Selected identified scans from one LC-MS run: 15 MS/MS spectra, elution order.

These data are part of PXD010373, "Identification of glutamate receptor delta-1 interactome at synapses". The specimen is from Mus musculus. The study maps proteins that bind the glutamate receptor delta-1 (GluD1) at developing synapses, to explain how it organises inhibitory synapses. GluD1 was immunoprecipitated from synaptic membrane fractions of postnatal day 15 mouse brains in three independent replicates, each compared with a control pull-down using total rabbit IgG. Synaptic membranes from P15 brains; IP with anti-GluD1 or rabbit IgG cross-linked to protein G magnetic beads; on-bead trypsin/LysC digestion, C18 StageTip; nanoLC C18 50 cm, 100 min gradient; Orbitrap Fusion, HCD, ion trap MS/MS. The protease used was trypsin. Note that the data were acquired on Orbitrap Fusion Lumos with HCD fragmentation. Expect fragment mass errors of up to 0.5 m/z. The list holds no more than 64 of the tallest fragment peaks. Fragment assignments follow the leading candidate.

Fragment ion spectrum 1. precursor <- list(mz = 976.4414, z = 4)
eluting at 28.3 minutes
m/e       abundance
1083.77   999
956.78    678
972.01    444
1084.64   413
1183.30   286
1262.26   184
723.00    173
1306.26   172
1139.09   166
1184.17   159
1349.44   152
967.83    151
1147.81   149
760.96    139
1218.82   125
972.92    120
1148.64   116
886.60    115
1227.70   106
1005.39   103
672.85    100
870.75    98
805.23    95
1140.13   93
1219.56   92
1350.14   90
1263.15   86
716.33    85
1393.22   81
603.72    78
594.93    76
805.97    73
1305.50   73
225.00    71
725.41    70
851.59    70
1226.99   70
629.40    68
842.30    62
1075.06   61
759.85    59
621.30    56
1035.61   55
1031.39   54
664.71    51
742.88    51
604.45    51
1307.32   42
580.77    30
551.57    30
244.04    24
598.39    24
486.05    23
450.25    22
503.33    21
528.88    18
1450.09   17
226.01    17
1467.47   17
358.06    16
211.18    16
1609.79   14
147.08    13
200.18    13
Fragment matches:
y1+ +K: 147.08
y5+: 598.39
y8++ +ADD: 450.25
y12++: 621.30
y13++ +S: 664.71
y17++: 886.60
y21++: 1083.77
y21+++: 723.00
y22++ +Q: 1147.81
y23++ +A: 1183.30
y24++ +A: 1218.82
y25++ +S: 1262.26
y26++ +S: 1305.50
y26+++: 870.75
y27++ +S: 1349.44
y37+++: 1226.99
b2+ +SH: 225.00
b10+: 1005.39
b10++: 503.33
b12++ +NS: 603.72
b15+ +SSS: 1467.47
b17++ +AA: 805.23
b21++: 1031.39
b16-H2O++: 760.96
precursor-H2O++++: 972.01
ID: SHSSSSSSEENSSSSAAQPLLAGEKESPSSAADDHSVQK
Certainty: 99%
Elemental formula: C155H248N48O70; Protein match: Bridge-like lipid transfer protein family member 1 (Bltp1, A2AAE1); Observed mass: 3901.736 Da

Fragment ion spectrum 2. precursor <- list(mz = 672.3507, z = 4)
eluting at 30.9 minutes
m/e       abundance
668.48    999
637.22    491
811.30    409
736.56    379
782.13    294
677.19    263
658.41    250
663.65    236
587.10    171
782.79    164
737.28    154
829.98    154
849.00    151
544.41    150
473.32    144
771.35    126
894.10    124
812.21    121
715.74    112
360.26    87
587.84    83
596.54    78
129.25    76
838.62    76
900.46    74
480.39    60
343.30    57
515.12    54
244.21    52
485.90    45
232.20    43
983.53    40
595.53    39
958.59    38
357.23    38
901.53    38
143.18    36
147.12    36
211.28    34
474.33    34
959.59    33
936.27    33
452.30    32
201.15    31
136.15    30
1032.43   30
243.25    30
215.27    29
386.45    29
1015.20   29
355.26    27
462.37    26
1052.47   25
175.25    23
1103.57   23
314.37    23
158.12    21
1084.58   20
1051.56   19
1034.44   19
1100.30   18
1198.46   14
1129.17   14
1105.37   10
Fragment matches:
y1+ +R: 175.25
y2+ +G: 232.20
y3+ +Q: 360.26
y4+ +L: 473.32
y5+ +A: 544.41
y6+ +N: 658.41
y7+ +L: 771.35
y7++: 386.45
y8+ +E: 900.46
y19+++: 736.56
y20+++ +H: 782.13
y21+++ +S: 811.30
y22+++ +L: 849.00
b2+ +AA: 143.18
b5+ +LSH: 480.39
b15++: 829.98
b16++ +K: 894.10
b17++ +E: 958.59
b18++ +L: 1015.20
b18+++: 677.19
y1-NH3+: 158.12
b5-H2O+: 462.37
a5+: 452.30
y4+ isotope: 474.33
y8+ isotope: 901.53
ID: AALSHGSHQQRQEVEKELNALQGR
Certainty: 99%
Elemental formula: C111H184N40O38; Observed mass: 2685.374 Da

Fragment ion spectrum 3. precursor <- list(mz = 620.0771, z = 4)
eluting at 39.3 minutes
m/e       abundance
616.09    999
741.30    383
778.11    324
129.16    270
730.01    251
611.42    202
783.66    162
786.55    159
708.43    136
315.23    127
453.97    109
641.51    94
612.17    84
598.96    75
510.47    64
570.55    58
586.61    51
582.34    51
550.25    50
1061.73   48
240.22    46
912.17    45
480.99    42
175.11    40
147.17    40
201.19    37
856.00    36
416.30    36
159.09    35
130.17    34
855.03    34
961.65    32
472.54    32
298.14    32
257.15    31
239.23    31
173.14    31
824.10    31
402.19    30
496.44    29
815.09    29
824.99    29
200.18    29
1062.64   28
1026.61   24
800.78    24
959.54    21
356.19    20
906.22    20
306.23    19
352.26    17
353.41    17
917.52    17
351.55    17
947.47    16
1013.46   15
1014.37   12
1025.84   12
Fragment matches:
y1+ +R: 175.11
y7++: 416.30
y12++: 730.01
y13++ +L: 786.55
y14++ +H: 855.03
y15++ +N: 912.17
y16++ +V: 961.65
y16+++: 641.51
y18++ +AE: 1061.73
y18+++: 708.43
y19+++ +V: 741.30
y20+++ +Q: 783.66
b2+ +KQ: 257.15
b2++: 129.16
b3+ +V: 356.19
b8++: 453.97
b9++ +L: 510.47
b14++: 824.10
b2-H2O+: 239.23
b2-NH3+: 240.22
ID: KQVAEVNHLEQQLEEANSVRR
Certainty: 99%
Elemental formula: C103H173N35O36; Protein match: Serine/threonine-protein kinase MRCK alpha (Cdc42bpa, Q3UU96); Observed mass: 2476.279 Da

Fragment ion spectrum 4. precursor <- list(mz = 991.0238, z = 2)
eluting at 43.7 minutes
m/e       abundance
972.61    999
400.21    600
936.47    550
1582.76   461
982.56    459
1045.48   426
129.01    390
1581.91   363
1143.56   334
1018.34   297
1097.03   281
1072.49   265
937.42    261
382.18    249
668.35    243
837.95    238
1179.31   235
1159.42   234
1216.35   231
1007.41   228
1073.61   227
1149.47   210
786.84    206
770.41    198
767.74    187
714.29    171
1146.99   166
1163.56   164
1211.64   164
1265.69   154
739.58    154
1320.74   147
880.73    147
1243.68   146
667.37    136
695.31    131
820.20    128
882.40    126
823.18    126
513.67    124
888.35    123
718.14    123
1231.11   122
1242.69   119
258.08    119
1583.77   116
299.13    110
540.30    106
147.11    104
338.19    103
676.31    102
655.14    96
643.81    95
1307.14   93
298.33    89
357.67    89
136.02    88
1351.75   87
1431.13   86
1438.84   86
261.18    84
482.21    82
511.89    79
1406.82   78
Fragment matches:
y1+ +K: 147.11
y10+: 1072.49
y11+ +A: 1143.56
y12+ +V: 1242.69
y15+ +PEI: 1581.91
b3+ +GIK: 299.13
b4+ +T: 400.21
b7+ +PEI: 739.58
y1-H2O+: 129.01
b4-H2O+: 382.18
y10+ isotope: 1073.61
ID: GIKTPEIVAPESAHAAFDK
Certainty: 90%
Elemental formula: C89H141N23O28; Protein match: Sphingosine-1-phosphate lyase 1 (Sgpl1, Q8R0X7); Observed mass: 1980.033 Da

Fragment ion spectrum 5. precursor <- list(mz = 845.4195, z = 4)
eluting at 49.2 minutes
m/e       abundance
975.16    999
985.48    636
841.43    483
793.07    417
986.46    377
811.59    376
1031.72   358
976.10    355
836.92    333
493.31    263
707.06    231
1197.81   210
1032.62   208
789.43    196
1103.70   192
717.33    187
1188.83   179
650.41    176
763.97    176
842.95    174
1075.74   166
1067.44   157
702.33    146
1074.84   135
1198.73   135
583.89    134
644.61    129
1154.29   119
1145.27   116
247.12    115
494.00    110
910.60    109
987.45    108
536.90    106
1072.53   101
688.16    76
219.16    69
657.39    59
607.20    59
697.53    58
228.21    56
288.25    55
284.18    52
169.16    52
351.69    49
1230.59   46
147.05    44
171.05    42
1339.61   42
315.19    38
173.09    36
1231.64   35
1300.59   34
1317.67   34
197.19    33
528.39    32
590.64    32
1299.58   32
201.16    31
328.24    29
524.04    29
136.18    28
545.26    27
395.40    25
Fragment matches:
y1+ +K: 147.05
y6+: 702.33
y6++: 351.69
y7+ +S: 789.43
y7++: 395.40
y9+ +PV: 985.48
y9++: 493.31
y10+ +S: 1072.53
y10++: 536.90
y12+ +GT: 1230.59
y13+ +S: 1317.67
b15++: 811.59
b17++ +PT: 910.60
b18++ +E: 975.16
b19++ +I: 1031.72
b20++ +S: 1074.84
b20+++: 717.33
b21++ +G: 1103.70
b22++ +T: 1154.29
b23++ +S: 1197.81
y13-H2O+: 1299.58
y13-NH3+: 1300.59
b22-H2O++: 1145.27
b23-H2O++: 1188.83
a2+: 201.16
b18+++ or y13-H2O++: 650.41
y9+ isotope: 986.46
y12+ isotope: 1231.64
ID: DLLHSARRDDGQASVPTEISGTSPVSPNTQDK
Certainty: 90%
Elemental formula: C139H228N44O54; Protein match: Bridge-like lipid transfer protein family member 1 (Bltp1, A2AAE1); Observed mass: 3377.649 Da

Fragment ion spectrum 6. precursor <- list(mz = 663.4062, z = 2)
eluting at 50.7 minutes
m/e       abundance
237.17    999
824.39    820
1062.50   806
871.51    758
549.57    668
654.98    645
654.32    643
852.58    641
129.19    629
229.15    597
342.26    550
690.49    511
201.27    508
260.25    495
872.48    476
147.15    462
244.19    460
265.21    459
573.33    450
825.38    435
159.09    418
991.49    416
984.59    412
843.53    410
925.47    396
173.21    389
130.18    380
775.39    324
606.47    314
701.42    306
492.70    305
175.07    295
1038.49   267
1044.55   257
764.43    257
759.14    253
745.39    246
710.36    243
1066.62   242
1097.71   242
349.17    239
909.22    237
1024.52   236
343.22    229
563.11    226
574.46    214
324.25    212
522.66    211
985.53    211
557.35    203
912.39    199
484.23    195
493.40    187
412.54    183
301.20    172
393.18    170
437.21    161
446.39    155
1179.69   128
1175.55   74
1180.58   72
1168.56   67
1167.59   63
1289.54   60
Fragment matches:
y1+ +K: 147.15
y2+ +I: 260.25
y5+ +PSE: 573.33
y6+ +K: 701.42
y8+ +GL: 871.51
y9+ +L: 984.59
y10+ +L: 1097.71
y10++: 549.57
b2+ +EV: 229.15
b3+ +L: 342.26
b10+: 1066.62
b11+ +I: 1179.69
y1-H2O+: 129.19
b3-H2O+: 324.25
b4-H2O+: 437.21
a2+: 201.27
precursor-H2O++: 654.32
y5+ isotope: 574.46
y8+ isotope: 872.48
y9+ isotope: 985.53
b11+ isotope: 1180.58
ID: EVLLGLKPSEIK
Certainty: 99%
Elemental formula: C61H108N14O18; Protein match: Rho guanine nucleotide exchange factor 12 (Arhgef12, Q8R4H2); Observed mass: 1324.798 Da

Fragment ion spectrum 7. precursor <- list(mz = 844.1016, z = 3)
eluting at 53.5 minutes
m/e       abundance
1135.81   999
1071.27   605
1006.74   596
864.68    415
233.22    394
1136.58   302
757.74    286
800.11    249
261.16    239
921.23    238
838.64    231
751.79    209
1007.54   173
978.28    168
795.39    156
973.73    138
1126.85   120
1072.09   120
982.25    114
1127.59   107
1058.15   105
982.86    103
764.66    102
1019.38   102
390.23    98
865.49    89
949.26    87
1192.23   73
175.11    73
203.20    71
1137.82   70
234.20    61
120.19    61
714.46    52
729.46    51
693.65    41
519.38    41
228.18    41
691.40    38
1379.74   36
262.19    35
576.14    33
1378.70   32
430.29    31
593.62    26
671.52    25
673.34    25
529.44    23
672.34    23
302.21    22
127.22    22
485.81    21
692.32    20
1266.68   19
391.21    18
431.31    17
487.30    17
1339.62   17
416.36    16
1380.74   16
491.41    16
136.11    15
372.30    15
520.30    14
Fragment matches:
y1+ +R: 175.11
y3+ +LQ: 416.36
y8++: 529.44
y9++ +K: 593.62
y11++ +AE: 693.65
y13++ +AA: 764.66
y14++ +A: 800.11
y15++ +E: 864.68
y16++ +L: 921.23
y17++ +N: 978.28
y18++ +G: 1006.74
y18+++: 671.52
y19++ +E: 1071.27
y19+++: 714.46
y20++ +E: 1135.81
y20+++: 757.74
y21++ +L: 1192.23
y21+++: 795.39
b2+ +FL: 261.16
b3+ +E: 390.23
b4+ +E: 519.38
b5+ +G: 576.14
b19++: 1058.15
y20-H2O++: 1126.85
a2+: 233.22
b3+ isotope: 391.21
b4+ isotope: 520.30
ID: FLEEGNLEAAAAEKQRVEELQR
Certainty: 99%
Elemental formula: C108H176N32O38; Protein match: Oxysterol-binding protein-related protein 6 (Osbpl6, Q8BXR9); Observed mass: 2529.283 Da

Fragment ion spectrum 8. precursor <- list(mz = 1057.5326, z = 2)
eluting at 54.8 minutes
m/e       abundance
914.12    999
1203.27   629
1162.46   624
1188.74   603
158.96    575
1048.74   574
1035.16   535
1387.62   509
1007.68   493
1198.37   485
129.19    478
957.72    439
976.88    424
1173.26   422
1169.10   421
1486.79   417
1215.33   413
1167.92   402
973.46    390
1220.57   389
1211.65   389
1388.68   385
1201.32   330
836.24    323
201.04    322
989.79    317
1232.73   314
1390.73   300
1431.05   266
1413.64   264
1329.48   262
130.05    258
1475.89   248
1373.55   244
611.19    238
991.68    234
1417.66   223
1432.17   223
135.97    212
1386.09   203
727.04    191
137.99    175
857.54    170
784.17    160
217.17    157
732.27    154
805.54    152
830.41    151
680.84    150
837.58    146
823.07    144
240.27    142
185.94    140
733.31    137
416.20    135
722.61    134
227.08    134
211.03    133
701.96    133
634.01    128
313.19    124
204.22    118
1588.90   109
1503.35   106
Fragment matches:
y4+: 416.20
y7+ +YEQ: 836.24
y8+ +H: 973.46
y10+ +EL: 1215.33
y12+ +TA: 1387.62
y13+ +V: 1486.79
y15++ +AT: 830.41
y17++ +PA: 914.12
y18++ +S: 957.72
b2+ +SL: 201.04
a14+: 1413.64
precursor-H2O++: 1048.74
Imm-Y: 135.97
y12+ isotope: 1388.68
ID: SLSPAATVTAELHYEQGSPR
Certainty: 90%
Elemental formula: C91H144N26O32; Protein match: Phospholipid transfer protein C2CD2L (C2cd2l, Q80X80); Observed mass: 2113.051 Da

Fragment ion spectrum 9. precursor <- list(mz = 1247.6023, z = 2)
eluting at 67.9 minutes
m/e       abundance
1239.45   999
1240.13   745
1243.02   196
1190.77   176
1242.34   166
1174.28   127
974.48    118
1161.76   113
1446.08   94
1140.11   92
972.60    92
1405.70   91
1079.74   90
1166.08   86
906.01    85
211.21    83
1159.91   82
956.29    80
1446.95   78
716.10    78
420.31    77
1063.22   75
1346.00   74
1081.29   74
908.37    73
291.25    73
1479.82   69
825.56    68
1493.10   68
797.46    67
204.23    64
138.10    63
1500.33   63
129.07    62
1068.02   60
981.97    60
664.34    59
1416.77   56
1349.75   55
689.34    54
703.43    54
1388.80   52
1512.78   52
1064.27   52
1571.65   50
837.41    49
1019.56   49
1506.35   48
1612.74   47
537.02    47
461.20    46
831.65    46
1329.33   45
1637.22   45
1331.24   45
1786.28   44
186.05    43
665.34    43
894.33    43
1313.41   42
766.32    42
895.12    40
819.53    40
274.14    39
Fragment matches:
y2+ +GK: 204.23
y3+ +S: 291.25
y4+ +E: 420.31
y6+ +ML: 664.34
y8+ +ED: 908.37
y1-H2O+: 129.07
y2-H2O+: 186.05
y3-NH3+: 274.14
a9+: 972.60
precursor-NH3++: 1239.45
ID: QLEITGRTTTNEELEDMLESGK
Certainty: 90%
Elemental formula: C102H172N28O42S; Protein match: Syntaxin-1B (Stx1b, P61264); Observed mass: 2493.190 Da

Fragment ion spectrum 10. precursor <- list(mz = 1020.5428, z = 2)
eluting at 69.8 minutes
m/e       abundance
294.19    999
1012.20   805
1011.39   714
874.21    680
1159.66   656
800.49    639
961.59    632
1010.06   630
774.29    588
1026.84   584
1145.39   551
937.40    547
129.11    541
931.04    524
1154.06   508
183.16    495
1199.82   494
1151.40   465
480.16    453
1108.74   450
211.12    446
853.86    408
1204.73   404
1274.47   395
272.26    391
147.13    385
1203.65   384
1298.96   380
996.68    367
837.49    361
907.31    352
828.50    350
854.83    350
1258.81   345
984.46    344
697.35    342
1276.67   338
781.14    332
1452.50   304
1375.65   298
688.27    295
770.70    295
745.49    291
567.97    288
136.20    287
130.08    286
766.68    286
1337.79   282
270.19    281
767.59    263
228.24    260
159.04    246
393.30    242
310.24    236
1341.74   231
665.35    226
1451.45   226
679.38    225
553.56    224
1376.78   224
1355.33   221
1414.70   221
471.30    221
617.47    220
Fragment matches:
y1+ +K: 147.13
y2+ +F: 294.19
y3+ +V: 393.30
y4+ +S: 480.16
y6+ +NA: 665.35
y8+ +AT: 837.49
y16++: 907.31
b2+ +AR: 228.24
b4+ +NE: 471.30
b8+: 961.59
b10+ +LE: 1203.65
b11+ +A: 1274.47
b12+ +T: 1375.65
b12++: 688.27
b13++ +N: 745.49
y1-H2O+: 129.11
b2-NH3+: 211.12
b5-NH3+: 617.47
precursor-H2O++: 1011.39
Imm-Y: 136.20
b12+ isotope: 1376.78
ID: ARNEYLLTLEATNASVFK
Certainty: 99%
Elemental formula: C91H146N24O29; Protein match: SLIT-ROBO Rho GTPase-activating protein 1 (Srgap1, Q91Z69); Observed mass: 2039.071 Da

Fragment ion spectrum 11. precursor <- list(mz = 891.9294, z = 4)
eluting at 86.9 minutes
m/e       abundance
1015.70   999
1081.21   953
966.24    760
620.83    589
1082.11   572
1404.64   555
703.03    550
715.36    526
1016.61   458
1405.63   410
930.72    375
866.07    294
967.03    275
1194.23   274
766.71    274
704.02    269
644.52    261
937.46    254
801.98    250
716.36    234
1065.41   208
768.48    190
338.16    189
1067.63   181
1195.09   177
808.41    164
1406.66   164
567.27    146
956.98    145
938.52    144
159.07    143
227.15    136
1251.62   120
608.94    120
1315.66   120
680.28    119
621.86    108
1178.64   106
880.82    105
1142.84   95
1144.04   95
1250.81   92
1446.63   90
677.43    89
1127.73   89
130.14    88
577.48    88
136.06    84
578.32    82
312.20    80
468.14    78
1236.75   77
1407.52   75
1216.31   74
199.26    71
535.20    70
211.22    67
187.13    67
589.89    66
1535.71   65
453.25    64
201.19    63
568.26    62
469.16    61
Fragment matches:
y2+ +YR: 338.16
y4+ +ND: 567.27
y5+ +I: 680.28
y6+ +Q: 808.41
y7+ +E: 937.46
y8+ +Q: 1065.41
y9+ +I: 1178.64
y9++: 589.89
y11+ +PE: 1404.64
y11++: 703.03
y12+ +M: 1535.71
y12++: 768.48
b6+: 715.36
b13++: 766.71
b14++ +A: 801.98
b15++ +Q: 866.07
b16++ +E: 930.72
b17++ +A: 966.24
b17+++: 644.52
b18++ +V: 1015.70
b18+++: 677.43
b19++ +M: 1081.21
b21++ +PE: 1194.23
b22++ +I: 1250.81
b17-H2O++: 956.98
y3++ or b4-H2O++: 227.15
Imm-Y: 136.06
y4+ isotope: 568.26
b6+ isotope: 716.36
y7+ isotope: 938.52
y11+ isotope: 1405.63
ID: LRNSEDPRSALYEAQEAVMPEIQEQINDYR
Certainty: 99%
Elemental formula: C151H238N44O54S; Protein match: Rho guanine nucleotide exchange factor 11 (Arhgef11, Q68FM7); Observed mass: 3563.688 Da

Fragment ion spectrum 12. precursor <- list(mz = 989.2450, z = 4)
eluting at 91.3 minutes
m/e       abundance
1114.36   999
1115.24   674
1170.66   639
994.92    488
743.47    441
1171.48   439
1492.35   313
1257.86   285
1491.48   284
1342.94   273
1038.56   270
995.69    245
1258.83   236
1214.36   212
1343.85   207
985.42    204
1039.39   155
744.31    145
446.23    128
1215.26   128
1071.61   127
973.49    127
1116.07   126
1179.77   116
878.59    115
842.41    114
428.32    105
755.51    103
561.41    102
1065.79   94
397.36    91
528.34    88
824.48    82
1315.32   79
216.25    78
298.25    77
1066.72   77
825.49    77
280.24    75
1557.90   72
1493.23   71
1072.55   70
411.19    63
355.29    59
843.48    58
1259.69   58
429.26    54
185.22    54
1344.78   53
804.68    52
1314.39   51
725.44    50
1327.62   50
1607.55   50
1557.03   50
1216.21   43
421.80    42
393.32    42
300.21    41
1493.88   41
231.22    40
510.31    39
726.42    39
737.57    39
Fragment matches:
y5+: 561.41
y7++ +EM: 411.19
y13++: 804.68
y18++: 1065.79
y19++ +P: 1114.36
y21++ +AE: 1214.36
y22++ +S: 1257.86
y23++ +L: 1314.39
y24++ +G: 1342.94
y27++ +PSI: 1491.48
y27+++: 994.92
y28++ +M: 1557.03
y28+++: 1038.56
y29+++ +V: 1071.61
y32+++ +PSI: 1170.66
b4+: 446.23
b7+ +PSI: 743.47
b8+ +V: 842.41
b9+ +M: 973.49
b13+: 1327.62
b3-NH3+: 300.21
b4-H2O+: 428.32
b7-H2O+: 725.44
b8-H2O+: 824.48
b7+ isotope: 744.31
b8+ isotope: 843.48
ID: QSTEPSIVMPSIGLSAEPPAPKEPKDWFIEMPTESK
Certainty: 90%
Elemental formula: C177H277N41O57S2; Protein match: Microtubule-associated protein 2 (Map2, P20357); Observed mass: 3952.951 Da

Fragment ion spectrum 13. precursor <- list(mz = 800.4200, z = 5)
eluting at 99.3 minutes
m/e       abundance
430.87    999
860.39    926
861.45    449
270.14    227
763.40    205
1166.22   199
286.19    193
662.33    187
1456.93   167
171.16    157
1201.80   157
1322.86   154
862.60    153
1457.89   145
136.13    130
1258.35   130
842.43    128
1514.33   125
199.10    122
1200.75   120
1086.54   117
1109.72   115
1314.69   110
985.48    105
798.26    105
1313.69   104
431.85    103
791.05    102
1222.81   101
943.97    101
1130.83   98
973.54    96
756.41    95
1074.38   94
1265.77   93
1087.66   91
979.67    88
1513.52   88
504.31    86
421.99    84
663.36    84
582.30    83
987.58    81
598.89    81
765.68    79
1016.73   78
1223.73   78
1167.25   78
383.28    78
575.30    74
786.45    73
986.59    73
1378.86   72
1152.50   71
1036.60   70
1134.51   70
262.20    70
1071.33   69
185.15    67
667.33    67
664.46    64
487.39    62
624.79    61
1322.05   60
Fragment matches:
y2+ +SR: 262.20
y4+ +LE: 504.31
y5+ +A: 575.30
y6+ +S: 662.33
y7+ +T: 763.40
y8+ +P: 860.39
y8++: 430.87
y9+ +I: 973.54
y9++: 487.39
y10+ +L: 1086.54
b2+ +VA: 171.16
b3+ +V: 270.14
b4+ +L: 383.28
b6+ +QA: 582.30
b27++: 1456.93
b28++ +L: 1513.52
y8-H2O+: 842.43
b11-NH3+: 1036.60
a7+: 667.33
Imm-Y: 136.13
y6+ isotope: 663.36
y8+ isotope: 861.45
y10+ isotope: 1087.66
ID: VAVLQALASTVNRDPTAAPYVFHDDPYLIPTSALESR
Certainty: 90%
Elemental formula: C180H281N47O56; Protein match: Small ribosomal subunit protein mS39 (Ptcd3, Q14C51); Observed mass: 3997.064 Da

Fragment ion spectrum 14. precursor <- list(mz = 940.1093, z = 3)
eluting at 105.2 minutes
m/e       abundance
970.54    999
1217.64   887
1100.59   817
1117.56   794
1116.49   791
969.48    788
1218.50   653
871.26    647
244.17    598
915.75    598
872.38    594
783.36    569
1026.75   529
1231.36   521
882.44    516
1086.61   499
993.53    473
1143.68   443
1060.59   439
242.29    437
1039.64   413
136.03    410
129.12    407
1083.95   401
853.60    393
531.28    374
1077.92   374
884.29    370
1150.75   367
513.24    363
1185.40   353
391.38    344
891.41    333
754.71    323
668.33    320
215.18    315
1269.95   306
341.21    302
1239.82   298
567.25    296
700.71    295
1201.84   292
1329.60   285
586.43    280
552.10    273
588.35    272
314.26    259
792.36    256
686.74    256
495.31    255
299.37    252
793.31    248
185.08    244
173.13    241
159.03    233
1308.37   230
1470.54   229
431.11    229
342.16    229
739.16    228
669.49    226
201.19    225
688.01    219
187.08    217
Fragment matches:
y2+ +PK: 244.17
y3+ +F: 391.38
y5+ +YN: 668.33
y6+ +D: 783.36
y7+ +V: 882.44
y8+ +S: 969.48
y9+ +F: 1116.49
y10+ +T: 1217.64
b2+ +AT: 173.13
b6+: 531.28
b11+: 1100.59
y1-H2O+: 129.12
b6-H2O+: 513.24
b16-H2O++: 792.36
Imm-Y: 136.03
y10+ isotope: 1218.50
ID: ATSPSSPEEDVMLGSLTFSVDYNFPK
Certainty: 90%
Elemental formula: C125H188N28O44S; Protein match: Synaptotagmin-11 (Syt11, Q9R0N3); Observed mass: 2817.306 Da

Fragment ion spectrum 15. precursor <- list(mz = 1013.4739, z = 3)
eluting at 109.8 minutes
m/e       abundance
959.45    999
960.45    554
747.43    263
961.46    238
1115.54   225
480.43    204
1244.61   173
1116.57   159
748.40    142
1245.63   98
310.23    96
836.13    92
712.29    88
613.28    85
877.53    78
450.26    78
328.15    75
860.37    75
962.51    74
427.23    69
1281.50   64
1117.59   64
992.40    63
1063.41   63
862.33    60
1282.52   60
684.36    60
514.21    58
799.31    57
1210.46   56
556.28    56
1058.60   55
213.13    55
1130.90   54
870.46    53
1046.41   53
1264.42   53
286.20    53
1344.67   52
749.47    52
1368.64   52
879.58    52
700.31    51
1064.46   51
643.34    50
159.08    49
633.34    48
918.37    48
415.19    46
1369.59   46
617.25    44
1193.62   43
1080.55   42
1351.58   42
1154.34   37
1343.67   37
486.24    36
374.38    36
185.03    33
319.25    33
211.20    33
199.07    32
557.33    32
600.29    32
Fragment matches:
y3+ +ATK: 319.25
y4+ +M: 450.26
y7+ +PTV: 747.43
y8+ +D: 862.33
y9+ +P: 959.45
y9++: 480.43
y10+ +V: 1058.60
y11+ +G: 1115.54
y12+ +E: 1244.61
y13+ +V: 1343.67
y16++ +PTE: 836.13
y17++ +S: 879.58
b5+: 617.25
b8+ +FID: 992.40
b9+ +A: 1063.41
b10+ +F: 1210.46
b11+ +A: 1281.50
b12+ +S: 1368.64
y6-NH3+: 633.34
b7-NH3+: 860.37
b9-NH3+: 1046.41
y7+ isotope: 748.40
y9+ isotope: 960.45
b9+ isotope: 1064.46
y11+ isotope: 1116.57
b11+ isotope: 1282.52
ID: WNSNDFIDAFASPTEVEGVPDPTVMATK
Certainty: 99%
Elemental formula: C135H200N32O46S; Protein match: Membrane-associated phosphatidylinositol transfer protein 1 (Pitpnm1, O35954); Observed mass: 3037.400 Da